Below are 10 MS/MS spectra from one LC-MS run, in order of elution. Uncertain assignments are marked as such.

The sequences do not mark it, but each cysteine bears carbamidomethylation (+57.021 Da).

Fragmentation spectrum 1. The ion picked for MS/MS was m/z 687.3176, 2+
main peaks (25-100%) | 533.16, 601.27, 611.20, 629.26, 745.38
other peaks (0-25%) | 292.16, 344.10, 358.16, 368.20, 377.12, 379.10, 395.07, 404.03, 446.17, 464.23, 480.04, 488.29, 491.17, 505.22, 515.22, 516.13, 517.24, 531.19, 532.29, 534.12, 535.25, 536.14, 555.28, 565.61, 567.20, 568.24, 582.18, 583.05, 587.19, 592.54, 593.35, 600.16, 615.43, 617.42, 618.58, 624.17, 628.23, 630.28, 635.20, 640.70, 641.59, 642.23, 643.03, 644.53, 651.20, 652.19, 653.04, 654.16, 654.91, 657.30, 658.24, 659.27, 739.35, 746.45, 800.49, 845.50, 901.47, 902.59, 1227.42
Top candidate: GDAGGDGVGAENNIK
Confidence: 0.99
Modified residues: none
Elemental formula: C54H88N18O24
Measured neutral mass: 1372.621 Da
Fragment assignments: 745.38 (y7+) | 601.27 (y13++) | 611.20 (b8-H2O+) | 629.26 (b8+) | 746.45 (y7+ M+1) | 659.27 (y14++) | 617.42 (y5+) | 658.24 (a9+) | 592.54 (y13-H2O++) | 488.29 (y4+) | 901.47 (y9+) | 630.28 (b8+ M+1) | 358.16 (b5+) | 618.58 (y5+ M+1) | 1227.42 (b14+) | 739.35 (b10-H2O+) | 902.59 (y9+ M+1)

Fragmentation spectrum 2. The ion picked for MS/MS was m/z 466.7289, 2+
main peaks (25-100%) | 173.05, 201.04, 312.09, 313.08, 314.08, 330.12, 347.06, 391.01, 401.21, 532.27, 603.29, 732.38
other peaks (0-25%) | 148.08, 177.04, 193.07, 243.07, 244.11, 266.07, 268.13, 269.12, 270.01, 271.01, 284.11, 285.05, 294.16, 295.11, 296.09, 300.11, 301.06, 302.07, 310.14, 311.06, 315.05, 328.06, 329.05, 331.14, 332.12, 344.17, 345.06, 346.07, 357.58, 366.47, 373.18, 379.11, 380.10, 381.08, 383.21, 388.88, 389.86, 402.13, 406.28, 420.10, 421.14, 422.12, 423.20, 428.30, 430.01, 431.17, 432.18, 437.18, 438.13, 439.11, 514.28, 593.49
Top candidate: SLEAMPER
Confidence: 0.99
Modified residues: none
Elemental formula: C38H65N11O14S
Measured neutral mass: 931.443 Da
Fragment assignments: 401.21 (y3+ or b4+) | 732.38 (y6+) | 312.09 (b3-H2O+) | 532.27 (y4+) | 603.29 (y5+) | 330.12 (b3+) | 201.04 (b2+) | 173.05 (a2+) | 302.07 (y5++ or a3+) | 423.20 (y7++) | 373.18 (a4+) | 383.21 (b4-H2O+ or y3-H2O+)

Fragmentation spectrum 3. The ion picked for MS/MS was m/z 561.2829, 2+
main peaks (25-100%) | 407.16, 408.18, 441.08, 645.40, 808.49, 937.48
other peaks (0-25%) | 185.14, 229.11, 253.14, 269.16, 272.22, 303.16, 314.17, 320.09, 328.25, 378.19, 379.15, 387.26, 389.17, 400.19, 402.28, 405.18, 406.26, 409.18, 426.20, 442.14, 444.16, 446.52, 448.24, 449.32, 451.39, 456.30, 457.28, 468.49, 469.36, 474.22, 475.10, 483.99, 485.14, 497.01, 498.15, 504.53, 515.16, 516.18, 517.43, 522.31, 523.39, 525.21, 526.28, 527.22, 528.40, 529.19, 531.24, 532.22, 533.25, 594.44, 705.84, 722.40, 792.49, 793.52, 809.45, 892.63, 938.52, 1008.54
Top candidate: LAEYNENIR
Confidence: 0.99
Modified residues: none
Elemental formula: C48H76N14O17
Measured neutral mass: 1120.551 Da
Fragment assignments: 645.40 (y5+) | 937.48 (y7+) | 808.49 (y6+) | 402.28 (y3+) | 531.24 (y4+) | 469.36 (y7++) | 314.17 (b3+) | 185.14 (b2+) | 938.52 (y7+ M+1) | 1008.54 (y8+) | 809.45 (y6+ M+1)

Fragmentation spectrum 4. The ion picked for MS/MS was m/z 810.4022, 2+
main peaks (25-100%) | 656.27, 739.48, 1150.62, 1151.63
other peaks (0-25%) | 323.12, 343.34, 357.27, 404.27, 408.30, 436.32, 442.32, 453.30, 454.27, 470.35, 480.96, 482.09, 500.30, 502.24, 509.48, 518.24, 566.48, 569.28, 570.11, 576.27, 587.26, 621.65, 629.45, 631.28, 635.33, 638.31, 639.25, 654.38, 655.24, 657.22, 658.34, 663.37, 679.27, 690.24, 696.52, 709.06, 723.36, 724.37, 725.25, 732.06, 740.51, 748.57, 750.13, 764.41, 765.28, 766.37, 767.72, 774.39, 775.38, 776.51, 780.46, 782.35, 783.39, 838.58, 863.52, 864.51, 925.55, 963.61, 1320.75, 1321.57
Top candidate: NNAGLPQSVSSSTTTR
Confidence: 0.90
Modified residues: none
Elemental formula: C64H110N22O27
Measured neutral mass: 1618.790 Da
Fragment assignments: 1150.62 (y11+) | 1151.63 (y11+ M+1) | 739.48 (y7+) | 470.35 (b5+) | 864.51 (b9-NH3+) | 453.30 (b5-NH3+) | 838.58 (y8+) | 442.32 (a5+) | 782.35 (b8+) | 925.55 (y9+) | 357.27 (b4+) | 696.52 (y14++) | 1320.75 (y13+) | 764.41 (b8-H2O+) | 635.33 (y6-NH3+) | 740.51 (y7+ M+1) | 863.52 (b9-H2O+)

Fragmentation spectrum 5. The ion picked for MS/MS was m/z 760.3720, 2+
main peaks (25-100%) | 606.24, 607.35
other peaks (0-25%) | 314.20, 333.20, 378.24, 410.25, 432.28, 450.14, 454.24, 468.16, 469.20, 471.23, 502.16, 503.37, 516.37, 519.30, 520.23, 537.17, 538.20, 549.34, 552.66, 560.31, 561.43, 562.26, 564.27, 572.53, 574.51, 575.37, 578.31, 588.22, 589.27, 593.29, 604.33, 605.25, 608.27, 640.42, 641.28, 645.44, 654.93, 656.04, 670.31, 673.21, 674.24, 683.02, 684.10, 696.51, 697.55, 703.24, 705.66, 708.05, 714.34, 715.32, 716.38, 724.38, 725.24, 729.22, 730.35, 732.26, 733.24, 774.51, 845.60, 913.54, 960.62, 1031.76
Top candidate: ATSASAADAEAAAVSAR
Confidence: 0.99
Modified residues: none
Elemental formula: C60H102N20O26
Measured neutral mass: 1518.729 Da
Fragment assignments: 960.62 (y10+) | 503.37 (y5+) | 432.28 (y4+) | 1031.76 (y11+) | 574.51 (y6+) | 845.60 (y9+) | 645.44 (y7+) | 774.51 (y8+) | 560.31 (b7+) | 471.23 (b6-H2O+) | 516.37 (y11++) | 333.20 (y3+)

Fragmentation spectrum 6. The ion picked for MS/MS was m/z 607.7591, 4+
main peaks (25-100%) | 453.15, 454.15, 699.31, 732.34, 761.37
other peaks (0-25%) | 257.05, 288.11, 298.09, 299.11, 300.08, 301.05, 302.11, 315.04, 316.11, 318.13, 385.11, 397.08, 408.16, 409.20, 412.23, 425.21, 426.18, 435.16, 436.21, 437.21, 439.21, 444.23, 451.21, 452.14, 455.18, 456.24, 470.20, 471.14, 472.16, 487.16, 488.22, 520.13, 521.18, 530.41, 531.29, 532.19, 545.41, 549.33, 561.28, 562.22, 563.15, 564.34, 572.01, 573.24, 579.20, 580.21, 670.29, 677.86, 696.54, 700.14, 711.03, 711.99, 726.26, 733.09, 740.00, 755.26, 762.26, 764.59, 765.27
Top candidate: FSVSCMHGDM(ox)PQAERDEIM(ox)R
Confidence: 0.45
Other contenders: FSVSCM(ox)HGDMPQAERDEIM(ox)R 0.35; FSVSCM(ox)HGDM(ox)PQAERDEIMR 0.05
Localization is not certain.
Measured neutral mass: 2427.007 Da
Fragment assignments under the best match: 732.34 (y18+++) | 699.31 (y17+++) | 454.15 (b8++) | 761.37 (y19+++) | 670.29 (y16+++) | 435.16 (y3+)

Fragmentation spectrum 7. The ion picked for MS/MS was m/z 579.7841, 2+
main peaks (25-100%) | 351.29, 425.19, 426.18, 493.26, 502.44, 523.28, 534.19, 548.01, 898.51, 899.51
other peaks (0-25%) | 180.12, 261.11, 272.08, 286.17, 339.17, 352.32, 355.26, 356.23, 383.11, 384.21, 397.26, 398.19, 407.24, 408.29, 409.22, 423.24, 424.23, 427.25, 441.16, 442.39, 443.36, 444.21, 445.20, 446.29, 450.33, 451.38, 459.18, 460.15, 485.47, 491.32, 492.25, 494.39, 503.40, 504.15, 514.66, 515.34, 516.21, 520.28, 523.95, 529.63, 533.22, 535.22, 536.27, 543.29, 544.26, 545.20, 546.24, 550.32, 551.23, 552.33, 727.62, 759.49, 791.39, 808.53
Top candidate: IM(ox)GNNYVFGK
Confidence: 0.99
Modified residues: oxidation on M2
Elemental formula: C52H79N13O15S
Measured neutral mass: 1157.554 Da
Fragment assignments: 898.51 (y8+) | 899.51 (y8+ M+1) | 351.29 (y3+) | 523.28 (y9++) | 791.39 (b7-NH3+) | 261.11 (b2+) | 450.33 (y4+) | 352.32 (y3+ M+1) | 808.53 (b7+)

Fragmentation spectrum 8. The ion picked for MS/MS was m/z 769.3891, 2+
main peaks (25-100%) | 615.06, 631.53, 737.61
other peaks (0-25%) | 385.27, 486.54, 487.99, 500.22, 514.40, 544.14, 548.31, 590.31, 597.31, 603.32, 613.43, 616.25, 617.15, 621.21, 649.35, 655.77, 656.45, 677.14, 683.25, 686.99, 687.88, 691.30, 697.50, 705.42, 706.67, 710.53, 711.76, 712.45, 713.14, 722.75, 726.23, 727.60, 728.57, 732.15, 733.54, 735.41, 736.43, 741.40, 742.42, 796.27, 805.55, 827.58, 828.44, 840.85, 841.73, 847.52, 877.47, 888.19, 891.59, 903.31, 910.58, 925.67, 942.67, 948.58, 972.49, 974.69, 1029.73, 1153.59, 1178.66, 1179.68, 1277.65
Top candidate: YPVGFM(ox)DVVEIPR
Confidence: 0.90
Modified residues: oxidation on M6
Elemental formula: C71H108N16O20S
Measured neutral mass: 1536.764 Da
Fragment assignments: 687.88 (y12++) | 1178.66 (y10+) | 613.43 (y5+) | 974.69 (y8+) | 827.58 (y7+) | 1179.68 (y10+ M+1) | 712.45 (y6+) | 487.99 (y8++) | 385.27 (y3+) | 1277.65 (y11+) | 1153.59 (b10+) | 828.44 (y7+ M+1) | 514.40 (y4+)

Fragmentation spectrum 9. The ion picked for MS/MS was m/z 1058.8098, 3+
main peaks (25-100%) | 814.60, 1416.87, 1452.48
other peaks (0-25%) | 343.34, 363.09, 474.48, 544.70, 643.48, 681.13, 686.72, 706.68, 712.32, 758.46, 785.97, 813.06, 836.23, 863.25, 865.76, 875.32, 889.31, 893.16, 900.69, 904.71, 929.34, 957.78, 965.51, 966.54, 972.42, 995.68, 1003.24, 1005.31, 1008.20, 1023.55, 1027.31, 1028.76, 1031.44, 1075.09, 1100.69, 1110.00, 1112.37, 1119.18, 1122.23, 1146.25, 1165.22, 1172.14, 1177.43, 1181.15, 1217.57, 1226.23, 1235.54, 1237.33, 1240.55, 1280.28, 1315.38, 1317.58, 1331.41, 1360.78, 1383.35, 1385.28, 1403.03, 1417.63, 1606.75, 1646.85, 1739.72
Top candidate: NDLSIYGPQEVDEWEDQEAAAGDEGLAPR
Confidence: 0.30
Other contenders: NDLSLYGPQEVDEWEDQEAAAGDEGLAPR 0.30
The I/L forms fit the peaks equally well.
Measured neutral mass: 3173.408 Da
Fragment assignments under the best match: 1416.87 (y26++ or b26++) | 1452.48 (b27++) | 814.60 (y8+) | 1235.54 (y23++) | 1100.69 (b10-NH3+) | 1172.14 (b21-H2O++) | 343.34 (y3+ or b3+) | 1646.85 (b14+) | 1226.23 (y23-H2O++) | 1110.00 (b19++) | 1181.15 (b21++) | 706.68 (b6+)

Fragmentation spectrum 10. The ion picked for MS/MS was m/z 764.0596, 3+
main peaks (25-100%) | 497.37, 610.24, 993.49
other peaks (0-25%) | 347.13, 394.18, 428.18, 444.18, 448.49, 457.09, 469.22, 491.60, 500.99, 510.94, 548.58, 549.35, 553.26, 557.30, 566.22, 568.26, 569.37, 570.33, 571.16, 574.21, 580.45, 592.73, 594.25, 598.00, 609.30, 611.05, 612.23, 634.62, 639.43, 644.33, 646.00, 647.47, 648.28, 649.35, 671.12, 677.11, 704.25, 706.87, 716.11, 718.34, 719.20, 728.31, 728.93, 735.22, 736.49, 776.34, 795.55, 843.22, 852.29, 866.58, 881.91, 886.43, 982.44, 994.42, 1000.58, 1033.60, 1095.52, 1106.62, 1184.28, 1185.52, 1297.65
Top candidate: EETDIQANVLAIPTFEAMGLK
Confidence: 0.90
Modified residues: none
Elemental formula: C101H164N24O34S
Measured neutral mass: 2289.157 Da
Fragment assignments: 993.49 (y9+) | 497.37 (y9++) | 994.42 (y9+ M+1) | 592.73 (b11++) | 1297.65 (b12+) | 648.28 (y6+) | 795.55 (y7+) | 982.44 (b9-H2O+) | 852.29 (y16++) | 1106.62 (y10+) | 646.00 (y12++) | 457.09 (b4-H2O+) | 1000.58 (b9+) | 716.11 (b6+) | 580.45 (y11-H2O++) | 886.43 (b16++) | 557.30 (b10++) | 1095.52 (b10-H2O+)

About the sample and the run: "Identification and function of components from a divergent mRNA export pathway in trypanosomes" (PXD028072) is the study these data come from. The sample was obtained from Trypanosoma cruzi Dm28c. Experimental condition: strain: Dm28c; treatment: pull-down bait TceIF4AIII. Digestion was done with trypsin. Spectra from LTQ Orbitrap XL ETD. Fragment tolerance: 0.5 m/z.